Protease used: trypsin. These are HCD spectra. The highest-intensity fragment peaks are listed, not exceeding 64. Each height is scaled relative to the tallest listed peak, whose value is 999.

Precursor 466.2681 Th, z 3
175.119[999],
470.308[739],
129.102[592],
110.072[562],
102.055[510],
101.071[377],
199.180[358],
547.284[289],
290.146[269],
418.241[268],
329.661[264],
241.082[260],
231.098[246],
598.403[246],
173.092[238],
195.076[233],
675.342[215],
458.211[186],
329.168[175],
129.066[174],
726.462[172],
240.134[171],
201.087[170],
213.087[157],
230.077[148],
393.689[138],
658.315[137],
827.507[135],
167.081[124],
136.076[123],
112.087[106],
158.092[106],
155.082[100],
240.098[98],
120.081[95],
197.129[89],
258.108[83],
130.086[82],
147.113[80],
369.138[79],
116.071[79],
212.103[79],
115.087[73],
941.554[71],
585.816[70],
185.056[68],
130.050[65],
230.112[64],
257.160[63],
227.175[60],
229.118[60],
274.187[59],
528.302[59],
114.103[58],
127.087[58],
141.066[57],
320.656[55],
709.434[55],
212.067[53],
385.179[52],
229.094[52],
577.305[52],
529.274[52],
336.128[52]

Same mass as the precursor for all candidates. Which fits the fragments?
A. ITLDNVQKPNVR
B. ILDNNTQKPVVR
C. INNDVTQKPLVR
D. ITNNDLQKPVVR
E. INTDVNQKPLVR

Candidate B, ILDNNTQKPVVR.

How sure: very high
Assignments: {"101.071": "immonium Q", "112.087": "immonium R-NH3", "158.092": "y1-NH3", "175.119": "y1", "199.180": "a2", "227.175": "b2", "257.160": "y2-NH3", "274.187": "y2", "470.308": "y4", "528.302": "y9(2+)", "577.305": "y10-NH3(2+)", "585.816": "y10(2+)", "598.403": "y5", "709.434": "y6-NH3", "726.462": "y6", "827.507": "y7", "941.554": "y8"}